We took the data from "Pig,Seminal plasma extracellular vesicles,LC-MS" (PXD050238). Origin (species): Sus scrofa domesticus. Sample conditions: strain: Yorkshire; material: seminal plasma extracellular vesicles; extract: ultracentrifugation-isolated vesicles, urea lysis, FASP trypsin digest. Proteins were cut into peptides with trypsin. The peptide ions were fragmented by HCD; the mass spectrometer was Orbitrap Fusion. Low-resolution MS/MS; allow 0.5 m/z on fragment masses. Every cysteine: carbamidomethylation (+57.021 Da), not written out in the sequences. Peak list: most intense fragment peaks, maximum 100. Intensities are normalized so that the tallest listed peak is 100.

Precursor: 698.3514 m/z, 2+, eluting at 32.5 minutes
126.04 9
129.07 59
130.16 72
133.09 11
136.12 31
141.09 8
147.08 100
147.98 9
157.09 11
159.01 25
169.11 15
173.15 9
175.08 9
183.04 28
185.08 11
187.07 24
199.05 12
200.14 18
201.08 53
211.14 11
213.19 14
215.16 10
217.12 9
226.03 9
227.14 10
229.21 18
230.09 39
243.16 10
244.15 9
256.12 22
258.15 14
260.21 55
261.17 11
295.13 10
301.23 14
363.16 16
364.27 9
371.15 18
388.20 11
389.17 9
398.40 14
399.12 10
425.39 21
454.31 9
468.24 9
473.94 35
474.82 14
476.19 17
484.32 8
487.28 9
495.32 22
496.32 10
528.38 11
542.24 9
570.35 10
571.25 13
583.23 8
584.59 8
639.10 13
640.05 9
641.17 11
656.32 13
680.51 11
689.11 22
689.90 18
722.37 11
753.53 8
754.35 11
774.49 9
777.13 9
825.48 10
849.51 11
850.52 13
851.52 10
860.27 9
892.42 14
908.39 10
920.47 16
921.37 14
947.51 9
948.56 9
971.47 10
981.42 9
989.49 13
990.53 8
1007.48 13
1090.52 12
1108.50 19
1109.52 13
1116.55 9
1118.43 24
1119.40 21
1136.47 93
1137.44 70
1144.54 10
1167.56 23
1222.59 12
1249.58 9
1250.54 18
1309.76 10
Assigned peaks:
  147.08 y1
  260.21 y2
  476.19 y4
  825.48 y6
  981.42 y7
  1167.56 y9
  229.21 b2
  571.25 b5
  920.47 b7
  1007.48 b8
  1136.47 b9
  1249.58 b10
  129.07 y1-H2O
  130.16 y1-NH3
  243.16 y2-NH3
  211.14 b2-H2O
  989.49 b8-H2O
  1118.43 b9-H2O
  201.08 a2
  136.12 imm. Y
  159.01 imm. W
  990.53 b8-H2O+i
  1119.40 b9-H2O+i
  1137.44 b9+i
Best match: EVADRWYSEIK
Confidence: 0.99
Chemical formula: C63H94N16O20
Mass error: +3.7 ppm
Bond coverage: 7 of 10
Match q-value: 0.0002
Organism: Sus scrofa